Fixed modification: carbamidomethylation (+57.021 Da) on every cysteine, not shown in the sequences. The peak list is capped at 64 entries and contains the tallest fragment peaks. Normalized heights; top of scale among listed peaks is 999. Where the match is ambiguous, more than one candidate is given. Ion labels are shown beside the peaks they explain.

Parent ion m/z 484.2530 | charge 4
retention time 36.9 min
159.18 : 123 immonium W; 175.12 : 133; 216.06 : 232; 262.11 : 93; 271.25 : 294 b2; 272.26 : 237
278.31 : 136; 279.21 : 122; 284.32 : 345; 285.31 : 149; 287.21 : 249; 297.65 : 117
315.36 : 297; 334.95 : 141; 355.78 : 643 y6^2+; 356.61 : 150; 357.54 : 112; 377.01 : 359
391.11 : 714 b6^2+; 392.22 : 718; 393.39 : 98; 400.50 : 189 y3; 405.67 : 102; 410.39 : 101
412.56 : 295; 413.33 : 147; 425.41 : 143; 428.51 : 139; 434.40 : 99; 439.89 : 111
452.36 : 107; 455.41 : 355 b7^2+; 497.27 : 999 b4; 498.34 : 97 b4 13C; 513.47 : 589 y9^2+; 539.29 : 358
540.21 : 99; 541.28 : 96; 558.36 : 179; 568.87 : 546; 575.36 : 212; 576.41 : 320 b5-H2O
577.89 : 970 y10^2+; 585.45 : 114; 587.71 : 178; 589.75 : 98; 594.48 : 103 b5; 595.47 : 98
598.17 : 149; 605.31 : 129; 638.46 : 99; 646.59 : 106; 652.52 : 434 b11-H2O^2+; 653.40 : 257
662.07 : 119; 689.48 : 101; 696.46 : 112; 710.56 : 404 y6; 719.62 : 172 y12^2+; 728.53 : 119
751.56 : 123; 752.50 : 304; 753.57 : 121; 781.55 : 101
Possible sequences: {"RNPEPWETVDPNVPRK": "confident, 99%"}
Precursor mass error: +1.2 ppm; Bonds covered: 7 of 15

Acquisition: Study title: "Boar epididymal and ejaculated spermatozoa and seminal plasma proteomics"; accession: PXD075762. The biological material was derived from Sus scrofa domesticus. Digest: trypsin. The measurements used LTQ Orbitrap Velos as the mass spectrometer and CID for fragmentation. Fragment masses are of low resolution, good to about 0.5 m/z.